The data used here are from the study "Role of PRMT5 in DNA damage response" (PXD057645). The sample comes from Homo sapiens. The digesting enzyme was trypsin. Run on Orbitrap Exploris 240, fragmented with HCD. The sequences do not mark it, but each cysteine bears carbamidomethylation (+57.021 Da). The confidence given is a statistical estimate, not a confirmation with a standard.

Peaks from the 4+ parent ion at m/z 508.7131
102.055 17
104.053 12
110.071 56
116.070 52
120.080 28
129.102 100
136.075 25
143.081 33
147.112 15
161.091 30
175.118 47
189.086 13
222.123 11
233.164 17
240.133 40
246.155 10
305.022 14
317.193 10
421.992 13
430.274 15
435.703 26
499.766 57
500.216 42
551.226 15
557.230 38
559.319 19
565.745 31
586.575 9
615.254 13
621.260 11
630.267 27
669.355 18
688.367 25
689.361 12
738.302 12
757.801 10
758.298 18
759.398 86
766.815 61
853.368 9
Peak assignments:
175.12 → y1 +R
435.70 → y7^2
565.75 → y9^2 +ME
630.27 → y10^2 +E
738.30 → y12^2 +TD
766.82 → y13^2 +G
615.25 → y16^3 +SSH
189.09 → b2 +ST
557.23 → b6
853.37 → y7-NH3
621.26 → y10-H2O^2
758.30 → y13-NH3^2
161.09 → a2
102.06 → imm(E)
104.05 → imm(M)
110.07 → imm(H)
136.08 → imm(Y)
Possible sequences:
1. STSSHGTDEMESSSYRDR, 90%
PTMs: none | Calculated monoisotopic mass: 2030.8236 Da | Precursor mass error: -0.1 ppm | Bond coverage: 7 of 17 | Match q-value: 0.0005 | Species: Homo sapiens | Order not fixed by the main ion series: S1-T2, S3-H5, T7-D8, M10-E11, S12-D17